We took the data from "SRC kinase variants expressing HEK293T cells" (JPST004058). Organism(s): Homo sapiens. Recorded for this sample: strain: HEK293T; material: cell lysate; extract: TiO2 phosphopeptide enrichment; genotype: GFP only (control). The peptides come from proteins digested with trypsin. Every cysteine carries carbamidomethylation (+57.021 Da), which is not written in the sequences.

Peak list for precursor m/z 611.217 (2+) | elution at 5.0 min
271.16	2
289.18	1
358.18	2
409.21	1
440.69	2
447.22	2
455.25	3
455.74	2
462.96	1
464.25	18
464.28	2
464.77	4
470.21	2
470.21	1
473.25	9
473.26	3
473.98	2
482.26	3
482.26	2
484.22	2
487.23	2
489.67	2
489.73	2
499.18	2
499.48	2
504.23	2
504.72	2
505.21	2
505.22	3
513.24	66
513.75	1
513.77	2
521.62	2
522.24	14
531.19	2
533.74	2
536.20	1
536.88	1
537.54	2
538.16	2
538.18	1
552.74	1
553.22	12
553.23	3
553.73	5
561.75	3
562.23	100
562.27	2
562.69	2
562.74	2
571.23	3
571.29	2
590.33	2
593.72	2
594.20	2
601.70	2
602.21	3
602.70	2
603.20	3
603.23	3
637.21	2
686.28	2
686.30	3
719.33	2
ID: NRS[Phospho]FS[Phospho]RS[Phospho]K 50%; alternatively other 50%
Fragment ions:
mz,ion
562.23,precursor-H3PO4 2+
602.21,precursor-H2O 2+
686.30,y5-H3PO4
602.70,precursor-NH3 2+
505.21,y7-H3PO4 2+
538.16,b7 2+
637.21,y4
470.21,y3